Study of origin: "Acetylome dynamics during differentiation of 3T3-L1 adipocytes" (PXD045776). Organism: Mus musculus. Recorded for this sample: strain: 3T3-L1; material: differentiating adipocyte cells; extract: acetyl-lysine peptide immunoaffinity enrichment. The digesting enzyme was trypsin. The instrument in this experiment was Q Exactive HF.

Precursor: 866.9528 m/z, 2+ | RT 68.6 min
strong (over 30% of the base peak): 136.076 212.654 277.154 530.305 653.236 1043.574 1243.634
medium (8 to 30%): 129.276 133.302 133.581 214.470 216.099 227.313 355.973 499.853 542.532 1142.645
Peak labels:
y5 530.31
y9 1043.57
y10 1142.65
b2 216.10
Likeliest peptide: TNNFNVETLK(ac)GQAVR
Posterior probability: 0.90
Molecular formula: C74H121N23O25; Theoretical neutral mass: 1731.8904 Da; Mass error: +0.4 ppm; Backbone bonds with an ion: 4 of 14; Precursor neutral mass: 1731.891 Da